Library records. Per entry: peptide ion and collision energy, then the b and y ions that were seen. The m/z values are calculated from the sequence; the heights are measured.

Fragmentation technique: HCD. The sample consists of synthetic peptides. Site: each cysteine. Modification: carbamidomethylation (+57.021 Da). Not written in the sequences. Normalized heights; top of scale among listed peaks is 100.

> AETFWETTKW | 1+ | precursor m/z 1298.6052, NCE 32
302.135 100 b3
434.240 29 y3
449.203 42 b4
535.287 66 y4
635.282 57 b5
664.330 40 y5
764.325 66 b6
850.409 38 y6
865.373 47 b7
966.420 32 b8

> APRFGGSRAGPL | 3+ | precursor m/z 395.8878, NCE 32
229.155 5 y2
415.225 6 b8++
450.744 3 b9++
479.254 100 b10++
509.283 7 y10++
527.781 2 b11++
557.809 60 y11++
600.346 2 y6
657.368 2 y7
714.389 2 y8
861.458 3 y9

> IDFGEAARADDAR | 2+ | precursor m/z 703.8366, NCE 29
175.119 4 y1
229.118 1 b2
246.156 76 y2
361.183 7 y3
423.215 3 y8++
547.247 1 y5
581.262 2 b11++
589.781 50 y11++
704.325 100 b7
1046.490 3 b10
1161.517 25 b11

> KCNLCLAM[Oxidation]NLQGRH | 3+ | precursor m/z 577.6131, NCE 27
156.077 94 y1
289.133 12 b2
305.675 11 y5++
338.649 17 b5++
369.199 53 y3
395.191 12 b6++
430.710 14 b7++
436.214 28 y7++
471.732 15 y8++
497.258 100 y4
504.227 9 b8++
516.260 19 b4
528.274 12 y9++
561.249 7 b9++
608.290 16 y10++
610.342 33 y5
617.791 17 b10++
676.291 39 b5
721.853 23 y12++
724.385 59 y6
788.381 33 b13++
789.375 44 b6
801.869 55 y13++
860.412 41 b7
871.420 27 y7
942.457 16 y8
1007.447 14 b8
1121.490 15 b9

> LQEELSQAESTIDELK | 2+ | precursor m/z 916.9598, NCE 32
147.113 14 y1
242.150 100 b2
260.197 21 y2
371.193 32 b3
389.239 15 y3
500.235 33 b4
504.266 43 y4
613.319 8 b5
617.350 18 y5
700.351 5 b6
718.398 19 y6
805.430 43 y7
860.418 2 y15++
899.447 4 b8
934.473 34 y8
1005.510 53 y9
1028.490 1 b9
1133.568 18 y10
1220.600 71 y11
1333.685 24 y12
1462.727 12 y13
1591.770 19 y14

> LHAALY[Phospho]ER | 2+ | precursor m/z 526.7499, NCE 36
175.119 13 y1
251.150 56 b2
322.187 14 b3
393.224 3 b4
470.208 29 y7++
547.191 6 y3
660.275 13 y4
731.312 45 y5
802.349 100 y6
939.408 2 y7

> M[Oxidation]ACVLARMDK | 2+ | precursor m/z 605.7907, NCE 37
147.113 30 y1
219.080 36 b2
262.140 7 y2
379.110 44 b3
393.180 9 y3
475.224 10 b8++
478.179 7 b4
496.754 9 y8++
549.281 16 y4
620.318 50 y5
733.403 100 y6
818.401 4 b7
832.471 64 y7
949.442 9 b8
992.502 82 y8
1063.539 27 y9

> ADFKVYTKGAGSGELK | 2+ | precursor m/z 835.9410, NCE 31
147.113 17 y1
187.071 3 b2
260.197 30 y2
334.140 13 b3
446.261 10 y4
462.235 17 b4
561.303 73 b5
590.314 20 y6
605.327 10 y12++
661.352 10 y7
669.375 23 y13++
706.346 7 b14++
718.373 60 y8
724.366 20 b6
742.909 77 y14++
762.888 7 b15++
825.414 13 b7
846.468 30 y9
947.516 43 y10
953.509 10 b8
1010.531 7 b9
1081.568 7 b10
1110.579 100 y11
1209.647 60 y12
1225.621 7 b12
1337.742 3 y13
1411.685 10 b14

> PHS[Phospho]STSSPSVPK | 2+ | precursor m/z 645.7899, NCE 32
147.113 7 y1
235.119 39 b2
244.166 100 y2
343.234 4 y3
402.117 6 b3
474.677 1 b9++
527.319 8 y5
590.197 2 b5
597.264 27 y11++
614.351 2 y6
677.229 2 b6
701.383 4 y7
764.261 5 b7
802.430 4 y8
889.463 8 y9
948.346 3 b9
1047.414 11 b10
1056.461 9 y10

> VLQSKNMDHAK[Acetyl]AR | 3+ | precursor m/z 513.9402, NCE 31
175.119 3 y1
213.160 23 b2
312.682 16 y5++
341.218 11 b3
416.262 15 y3
487.299 32 y4
492.738 20 y8++
556.785 13 y9++
600.301 100 y10++
624.358 30 y5
664.330 58 y11++
720.872 28 y12++
739.385 14 y6
870.425 11 y7
916.456 4 b8
984.468 19 y8

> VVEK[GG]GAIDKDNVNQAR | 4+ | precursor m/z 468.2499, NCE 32
175.119 22 y1
199.144 40 b2
244.632 3 y4++
246.156 22 y2
328.187 3 b3
374.215 43 y3
472.749 28 y8++
488.258 100 y4
514.938 11 y13+++
530.263 45 y9++
557.952 5 y14+++
585.312 9 b10++
586.805 26 y10++
622.323 14 y11++
642.333 29 b11++
650.834 82 y12++
698.383 5 b6
701.369 31 y6
771.903 15 y13++
816.396 41 y7
836.424 5 y14++
944.491 9 y8
1059.518 16 y9

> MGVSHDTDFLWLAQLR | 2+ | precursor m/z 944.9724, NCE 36
175.119 57 y1
189.069 45 b2
288.138 20 b3
288.203 20 y2
416.262 19 y3
487.299 56 y4
512.229 22 b5
600.383 49 y5
627.255 27 b6
757.891 27 y12++
786.462 79 y6
801.407 7 y13++
843.330 22 b8
899.546 44 y7
990.399 9 b9
1046.615 100 y8
1103.483 10 b10
1161.641 54 y9
1262.689 84 y10
1377.716 95 y11
1514.775 19 y12

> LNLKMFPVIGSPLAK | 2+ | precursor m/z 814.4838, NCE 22
147.113 10 y1
218.150 6 y2
228.134 36 b2
341.218 35 b3
428.287 19 y4
469.313 21 b4
572.340 31 y6
600.354 44 b5
644.378 35 y12++
685.424 12 y7
700.920 39 y13++
741.431 4 b14++
747.422 69 b6
757.942 13 y14++
881.545 100 y9
943.543 6 b8
1028.614 64 y10
1159.654 80 y11
1200.681 9 b11
1287.749 15 y12
1410.818 4 b13
1481.855 5 b14